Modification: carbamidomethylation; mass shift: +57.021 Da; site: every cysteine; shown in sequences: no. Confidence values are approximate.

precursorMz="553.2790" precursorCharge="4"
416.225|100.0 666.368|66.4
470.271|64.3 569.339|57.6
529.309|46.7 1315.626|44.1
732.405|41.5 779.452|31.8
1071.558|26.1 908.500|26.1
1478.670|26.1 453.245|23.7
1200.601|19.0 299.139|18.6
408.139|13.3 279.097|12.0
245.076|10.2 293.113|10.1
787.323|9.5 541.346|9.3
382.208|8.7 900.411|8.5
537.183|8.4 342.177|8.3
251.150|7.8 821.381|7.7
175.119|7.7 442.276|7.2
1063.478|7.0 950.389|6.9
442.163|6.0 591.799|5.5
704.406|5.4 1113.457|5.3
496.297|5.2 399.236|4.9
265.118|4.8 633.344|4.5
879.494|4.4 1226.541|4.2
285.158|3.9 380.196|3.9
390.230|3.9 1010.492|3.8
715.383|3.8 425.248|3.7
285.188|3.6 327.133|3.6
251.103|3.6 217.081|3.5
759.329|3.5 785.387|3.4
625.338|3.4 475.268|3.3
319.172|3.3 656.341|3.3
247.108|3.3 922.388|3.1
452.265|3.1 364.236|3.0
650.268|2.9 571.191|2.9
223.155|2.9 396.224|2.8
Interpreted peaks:
| m/z | ion |
|---|---|
| 175.119 | y1 |
| 319.172 | y3 |
| 416.225 | y4 |
| 529.309 | y5 |
| 666.368 | y6 |
| 779.452 | y7 |
| 390.230 | y7^2+ |
| 908.500 | y8 |
| 1071.558 | y9 |
| 1200.601 | y10 |
| 1315.626 | y11 |
| 821.381 | y13^2+ |
| 399.236 | b4 |
| 470.271 | b5 |
| 569.339 | b6 |
| 732.405 | b7 |
| 1010.492 | b9 |
| 591.799 | y10-H2O^2+ |
| 382.208 | b4-NH3 |
| 452.265 | b5-H2O |
| 453.245 | b5-NH3 |
| 715.383 | b7-NH3 |
| 442.276 | a5 |
| 541.346 | a6 |
| 704.406 | a7 |
| 217.081 | internal-DE-CO |
| 223.155 | internal-LH-CO |
| 245.076 | internal-DE |
| 251.103 | internal-YD-CO |
| 251.150 | internal-LH |
| 265.118 | internal-EY-CO |
| 279.097 | internal-YD |
| 285.158 | internal-VNA |
| 293.113 | internal-EY |
| 299.139 | internal-YY-CO |
| 327.133 | internal-YY |
| 342.177 | internal-GVNA |
| 364.236 | internal-LHL |
| 408.139 | internal-YDE |
| 442.163 | internal-YYD |
| 537.183 | internal-DEYE |
Interpretation: KGVNAVYYDEYELHLPSGR - 99%
PTMs: none
Molecular formula: C100H148N26O31
Calculated mass: 2209.0804 Da
Precursor error: +2.9 ppm
Share of listed intensity explained: 86%
Protein match: C2H2-type domain-containing protein (SMACR_01085, A0A8S8ZZ38)
Position in protein: 439-457
Protein's organism: Sordaria macrospora

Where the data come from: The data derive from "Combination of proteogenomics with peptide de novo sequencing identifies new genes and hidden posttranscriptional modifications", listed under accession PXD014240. The origin of the sample is Sordaria macrospora. Sample conditions: strain: R19027 (wild type); genotype: wild type; genome: PRJNA391581; material: mycelium; time: 7 days; medium: BMM liquid medium; method: trypsin digestion, pH 8. enzyme=trypsin.